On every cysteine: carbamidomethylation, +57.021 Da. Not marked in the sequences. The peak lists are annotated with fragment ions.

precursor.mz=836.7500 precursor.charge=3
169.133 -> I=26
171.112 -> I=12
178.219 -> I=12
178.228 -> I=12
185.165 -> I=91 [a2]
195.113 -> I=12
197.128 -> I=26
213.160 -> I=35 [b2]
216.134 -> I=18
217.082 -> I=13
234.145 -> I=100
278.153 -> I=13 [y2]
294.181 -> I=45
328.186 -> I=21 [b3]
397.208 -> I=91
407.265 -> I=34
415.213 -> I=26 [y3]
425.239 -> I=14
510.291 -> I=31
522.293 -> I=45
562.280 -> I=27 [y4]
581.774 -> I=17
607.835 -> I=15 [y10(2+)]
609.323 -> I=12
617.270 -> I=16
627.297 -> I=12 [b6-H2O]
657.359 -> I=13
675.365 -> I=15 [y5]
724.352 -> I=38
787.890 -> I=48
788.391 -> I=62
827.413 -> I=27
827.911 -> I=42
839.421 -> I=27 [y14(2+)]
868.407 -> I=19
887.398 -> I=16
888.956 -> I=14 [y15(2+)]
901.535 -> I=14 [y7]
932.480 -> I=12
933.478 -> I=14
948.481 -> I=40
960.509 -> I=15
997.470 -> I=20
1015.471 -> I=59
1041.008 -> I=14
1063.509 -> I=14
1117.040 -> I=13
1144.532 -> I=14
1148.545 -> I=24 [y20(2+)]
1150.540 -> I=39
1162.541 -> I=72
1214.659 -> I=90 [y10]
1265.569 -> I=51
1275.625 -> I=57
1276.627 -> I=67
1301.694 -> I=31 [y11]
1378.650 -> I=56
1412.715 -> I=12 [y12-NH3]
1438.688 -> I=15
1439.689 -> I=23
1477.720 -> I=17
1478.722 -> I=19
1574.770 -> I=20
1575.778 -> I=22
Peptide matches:
- VLDTSESVTM[+15.9949]QSPTDILLFHMK (confidence 0.99)
Mods: oxidation on M10 | Explained intensity: 24% | Cleavages seen: 11 of 21 | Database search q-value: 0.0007 | Source protein: Collagen alpha-2(VI) chain (COL6A2, P12110) | Organism: Homo sapiens

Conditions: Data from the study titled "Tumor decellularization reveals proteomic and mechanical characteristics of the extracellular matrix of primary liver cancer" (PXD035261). The sample was prepared from Homo sapiens. Proteolysis was carried out with trypsin. Peptides were fragmented with HCD and the spectra were recorded on Orbitrap Fusion Lumos.